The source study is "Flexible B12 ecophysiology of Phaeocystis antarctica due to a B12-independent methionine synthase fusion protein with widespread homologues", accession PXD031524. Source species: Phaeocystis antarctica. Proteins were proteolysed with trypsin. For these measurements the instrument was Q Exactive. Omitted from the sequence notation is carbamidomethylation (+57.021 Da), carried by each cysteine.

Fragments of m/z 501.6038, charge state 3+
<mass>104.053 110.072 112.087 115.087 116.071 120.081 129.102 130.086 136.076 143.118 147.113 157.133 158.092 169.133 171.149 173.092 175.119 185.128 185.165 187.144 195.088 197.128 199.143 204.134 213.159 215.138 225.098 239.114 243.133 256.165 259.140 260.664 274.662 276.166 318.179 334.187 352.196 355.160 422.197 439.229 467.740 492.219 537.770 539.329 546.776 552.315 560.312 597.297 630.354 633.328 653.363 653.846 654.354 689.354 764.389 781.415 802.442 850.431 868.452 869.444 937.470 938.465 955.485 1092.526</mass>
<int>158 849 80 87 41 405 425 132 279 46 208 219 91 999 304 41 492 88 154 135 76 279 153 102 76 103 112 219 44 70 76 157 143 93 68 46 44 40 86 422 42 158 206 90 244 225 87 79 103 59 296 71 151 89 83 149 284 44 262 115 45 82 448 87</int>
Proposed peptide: PVLTHSSQTIYTR
How sure: 99%
Competing matches: none
Modified residues: none; Calculated mass: 1501.7889 Da; Mass error: +0.5 ppm; Explained intensity: 64%; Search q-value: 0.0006; Order not fixed by the main ion series: P1-V2
Peak assignments: 110.072 = immonium H, 112.087 = immonium R-NH3, 136.076 = immonium Y, 158.092 = y1-NH3+, 169.133 = a2+, 175.119 = y1+, 185.165 = VL-CO internal, 187.144 = LT-CO internal, 197.128 = b2+, 213.159 = VL internal, 215.138 = LT internal, 225.098 = HS internal, 239.114 = TH internal, 259.140 = y2-NH3+, 274.662 = b5++, 276.166 = y2+, 318.179 = b6++, 334.187 = LTH-H2O internal, 352.196 = LTH internal, 422.197 = y3-NH3+, 439.229 = y3+, 467.740 = b9-NH3++, 537.770 = y9-H2O++, 546.776 = y9++, 552.315 = y4+, 597.297 = y10++, 653.363 = y5+, 653.846 = y11++, 764.389 = y6-NH3+, 781.415 = y6+, 850.431 = b8+, 868.452 = y7+, 937.470 = y8-H2O+, 938.465 = y8-NH3+, 955.485 = y8+